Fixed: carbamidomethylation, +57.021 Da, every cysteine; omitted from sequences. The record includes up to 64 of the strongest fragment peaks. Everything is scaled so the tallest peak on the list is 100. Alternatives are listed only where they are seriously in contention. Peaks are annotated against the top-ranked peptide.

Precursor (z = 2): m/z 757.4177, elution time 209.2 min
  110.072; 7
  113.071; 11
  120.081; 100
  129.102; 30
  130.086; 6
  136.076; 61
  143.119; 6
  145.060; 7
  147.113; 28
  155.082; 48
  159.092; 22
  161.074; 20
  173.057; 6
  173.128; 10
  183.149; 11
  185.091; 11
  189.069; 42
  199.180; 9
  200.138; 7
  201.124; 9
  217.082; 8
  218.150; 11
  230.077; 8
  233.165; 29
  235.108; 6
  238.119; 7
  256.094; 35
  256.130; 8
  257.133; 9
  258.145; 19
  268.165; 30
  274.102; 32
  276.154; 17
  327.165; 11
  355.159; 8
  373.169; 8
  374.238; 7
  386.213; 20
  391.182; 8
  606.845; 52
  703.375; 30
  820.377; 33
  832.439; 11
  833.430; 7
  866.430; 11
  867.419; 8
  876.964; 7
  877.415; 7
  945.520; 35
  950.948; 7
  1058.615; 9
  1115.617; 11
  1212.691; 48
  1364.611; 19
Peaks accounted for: y1 147.113 | y2 218.150 | y4 374.238 | y8 832.439 | y9 945.520 | y10 1058.615 | y11 1115.617 | y12 1212.691 | y12^2 606.845 | b2 189.069 | y1-18 129.102 | y1-17 130.086 | y2-18 200.138 | y2-17 201.124 | a2 161.074 | internal LPG 268.165
Candidates:
1. GMLPGILESLEGVAK, 0.99
Error: -0.9 ppm; Cleavages seen: 9 of 14; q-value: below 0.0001

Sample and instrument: The study asks how marine diatoms respond at the proteome level to scarce zinc and cobalt, and identifies two Zn/Co responsive proteins (ZCRP-A and ZCRP-B). In this dataset, Thalassiosira pseudonana cultures grown with added zinc (no cobalt) or with a range of added cobalt (no zinc) were analysed by label-free global proteomics. Recorded for this sample: organism: Thalassiosira pseudonana; strain: CCMP1335; material: whole cells; treatment: zinc added (no cobalt); time: log phase; medium: EDTA-buffered trace metal seawater medium. For digestion, trypsin was used. Instrument used: Q Exactive.